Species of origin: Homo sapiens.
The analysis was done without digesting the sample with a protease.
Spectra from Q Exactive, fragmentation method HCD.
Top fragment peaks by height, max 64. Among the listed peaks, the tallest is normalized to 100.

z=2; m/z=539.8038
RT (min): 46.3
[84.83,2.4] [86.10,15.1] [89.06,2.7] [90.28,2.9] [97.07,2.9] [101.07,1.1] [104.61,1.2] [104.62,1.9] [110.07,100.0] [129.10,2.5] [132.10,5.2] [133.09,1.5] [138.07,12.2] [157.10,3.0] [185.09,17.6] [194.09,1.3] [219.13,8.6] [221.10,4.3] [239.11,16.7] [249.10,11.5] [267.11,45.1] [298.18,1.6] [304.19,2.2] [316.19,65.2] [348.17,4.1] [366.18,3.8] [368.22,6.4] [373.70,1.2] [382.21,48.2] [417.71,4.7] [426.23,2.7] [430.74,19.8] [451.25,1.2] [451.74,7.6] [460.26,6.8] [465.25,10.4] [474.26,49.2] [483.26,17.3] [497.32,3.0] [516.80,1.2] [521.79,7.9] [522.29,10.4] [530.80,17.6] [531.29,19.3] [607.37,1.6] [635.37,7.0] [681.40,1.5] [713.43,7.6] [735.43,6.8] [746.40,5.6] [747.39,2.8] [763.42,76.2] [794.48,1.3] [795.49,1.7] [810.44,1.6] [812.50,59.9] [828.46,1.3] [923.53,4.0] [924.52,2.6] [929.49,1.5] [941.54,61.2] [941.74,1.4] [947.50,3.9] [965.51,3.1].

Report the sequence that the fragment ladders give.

With a charge of 2+, the precursor at m/z 539.8038 amounts to 1077.593 Da as a neutral molecule.

y fragments, read from the C-terminus, starting with one water and one proton (19.018):
y1 132.10: +113.08 = L/I
y2 219.13: +87.03 = S
y3 316.19: +97.06 = P
y ion 713.43: +397.24 = unidentified residues
y ion 812.50: +99.07 = V
y ion 941.54: +129.04 = E
Remaining mass between the last y ion and MH+: 137.06 = H

From a start of one proton (1.007), the b ions read from the N-terminal end:
b2 267.11: +266.10 = a gap that fits E + H (order open)
b3 366.18: +99.07 = V
b5 635.37: +269.19 = a gap that fits L/I + R (order open)
b6 763.42: +128.05 = Q
b8 947.50: +184.08 = a gap that fits P + S (order open)
Step from the final b ion to the whole peptide (MH+ - H2O): 113.09 = L/I

These steps get as far as HEV(269.19 Da)QPSL, leaving the gaps open. Each L may be isoleucine.

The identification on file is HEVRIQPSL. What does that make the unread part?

RI accounts for the 269.19 gap (calc. 269.185).
The peptide's calculated mass is 1077.593 Da.

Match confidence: 0.99
Matched peaks: 132.10 (y1 +L); 219.13 (y2 +S); 316.19 (y3 +P); 713.43 (y6 +RIQ); 812.50 (y7 +V); 941.54 (y8 +E); 267.11 (b2 +HE); 366.18 (b3 +V); 635.37 (b5 +RI); 763.42 (b6 +Q); 382.21 (b6 2+); 430.74 (b7 2+ +P); 947.50 (b8 +S); 474.26 (b8 2+); 298.18 (y3-H2O); 426.23 (y4-H2O); 794.48 (y7-H2O); 923.53 (y8-H2O); 924.52 (y8-NH3); 249.10 (b2-H2O); 348.17 (b3-H2O); 746.40 (b6-NH3); 373.70 (b6-NH3 2+); 929.49 (b8-H2O); 465.25 (b8-H2O 2+); 239.11 (a2); 607.37 (a5); 735.43 (a6); 530.80 (precursor-H2O 2+); 531.29 (precursor-NH3 2+); 157.10 (internal PS-CO); 185.09 (internal PS); 497.32 (internal VRIQ); 86.10 (Imm-L/I); 101.07 (Imm-Q); 110.07 (Imm-H)